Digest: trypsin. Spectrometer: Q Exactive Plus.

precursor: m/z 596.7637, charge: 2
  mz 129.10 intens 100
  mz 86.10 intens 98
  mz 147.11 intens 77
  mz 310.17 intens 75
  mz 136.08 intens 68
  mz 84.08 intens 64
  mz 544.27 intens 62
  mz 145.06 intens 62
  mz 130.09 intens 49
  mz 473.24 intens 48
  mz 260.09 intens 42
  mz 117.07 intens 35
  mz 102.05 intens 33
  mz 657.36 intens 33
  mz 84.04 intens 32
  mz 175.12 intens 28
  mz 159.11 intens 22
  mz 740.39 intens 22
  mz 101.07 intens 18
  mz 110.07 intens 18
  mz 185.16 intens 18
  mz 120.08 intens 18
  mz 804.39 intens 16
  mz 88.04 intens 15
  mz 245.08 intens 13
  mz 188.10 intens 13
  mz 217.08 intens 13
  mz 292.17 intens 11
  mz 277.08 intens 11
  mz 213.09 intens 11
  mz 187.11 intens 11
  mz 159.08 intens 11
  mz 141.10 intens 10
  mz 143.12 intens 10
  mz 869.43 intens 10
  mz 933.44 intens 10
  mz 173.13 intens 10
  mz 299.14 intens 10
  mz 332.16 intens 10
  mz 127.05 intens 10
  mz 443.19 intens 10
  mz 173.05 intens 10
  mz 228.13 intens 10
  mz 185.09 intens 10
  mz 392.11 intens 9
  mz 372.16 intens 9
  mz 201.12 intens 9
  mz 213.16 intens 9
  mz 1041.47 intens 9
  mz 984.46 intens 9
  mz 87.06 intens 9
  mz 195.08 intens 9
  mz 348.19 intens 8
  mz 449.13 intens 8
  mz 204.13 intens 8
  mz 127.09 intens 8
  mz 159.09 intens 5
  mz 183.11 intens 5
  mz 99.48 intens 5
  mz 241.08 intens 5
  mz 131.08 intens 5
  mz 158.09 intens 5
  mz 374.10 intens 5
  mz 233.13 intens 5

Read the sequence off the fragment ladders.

Given a precursor m/z of 596.7637 and a charge of 2+, the neutral mass equals 1191.513 Da.

y-ion series, C-terminus onward, starting at 19.018 (water plus a proton):
y1 147.11: +128.09 = K
y2 310.17: +163.06 = Y
y3 473.24: +163.07 = Y
y4 544.27: +71.03 = A
y5 657.36: +113.09 = L/I
y6 804.39: +147.03 = M(+15.99)
y7 933.44: +129.05 = E
MH+ - last y ion: 259.08 = a gap (could be C(+57.02) + V, or M + Q, in either order)

b series, read from the N-terminus, starting from a proton (1.007):
b2 145.06: +144.05 = a gap (could be G + S, in either order)
b3 260.09: +115.03 = D

That gives (144.05 Da)DEM[+15.9949]LAYYK; these steps do not settle the rest. I and L are not distinguished.

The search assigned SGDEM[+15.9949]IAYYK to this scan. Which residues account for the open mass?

144.05 Da is SG, whose residues add up to 144.053.
Total: 1191.512 Da calculated, 1191.513 Da from the precursor.

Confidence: 99%
Fragment ions: imm. E-H2O (84.04), imm. K-NH3 (84.08), imm. L/I (86.10), imm. D (88.04), imm. E (102.05), a2 (117.07), b2-H2O (127.05), y1-H2O (129.10), y1-NH3 (130.09), imm. Y (136.08), b2 (145.06), y1 (147.11), internal-GD (173.05), internal-DE-CO (217.08), internal-DE (245.08), b3 (260.09), internal-EM[+15.9949] (277.08), y2-H2O (292.17), y2 (310.17), internal-M[+15.9949]IA (332.16), internal-IAY (348.19), internal-DEM[+15.9949]-H2O (374.10), internal-DEM[+15.9949] (392.11), internal-GDEM[+15.9949] (449.13), y3 (473.24), y4 (544.27), y5 (657.36), y6-CH4SO (740.39), y6 (804.39), y7-CH4SO (869.43), y7 (933.44), y8-CH4SO (984.46)